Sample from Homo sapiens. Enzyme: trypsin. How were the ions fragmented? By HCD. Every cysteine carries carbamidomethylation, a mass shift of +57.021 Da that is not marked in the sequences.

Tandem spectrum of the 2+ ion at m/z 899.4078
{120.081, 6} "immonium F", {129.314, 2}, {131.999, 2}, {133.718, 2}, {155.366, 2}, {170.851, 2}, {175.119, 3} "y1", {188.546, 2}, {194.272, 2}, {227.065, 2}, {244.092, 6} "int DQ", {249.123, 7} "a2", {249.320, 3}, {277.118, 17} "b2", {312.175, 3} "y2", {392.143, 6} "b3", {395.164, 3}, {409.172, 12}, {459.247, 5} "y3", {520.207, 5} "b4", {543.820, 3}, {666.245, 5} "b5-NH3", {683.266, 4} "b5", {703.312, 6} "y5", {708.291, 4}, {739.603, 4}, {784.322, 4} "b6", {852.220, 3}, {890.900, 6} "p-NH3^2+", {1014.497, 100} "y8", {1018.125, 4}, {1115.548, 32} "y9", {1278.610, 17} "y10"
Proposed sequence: FEDQYTPTIEDFHR (0.99)
Modifications: none; Elemental formula: C81H112N20O27; Calculated monoisotopic mass: 1796.8006 Da; Share of listed intensity explained: 82%; Species: Homo sapiens; Precursor neutral mass: 1796.801 Da; Order not shown by the fragments: F1-E2, P7-I9, E10-D11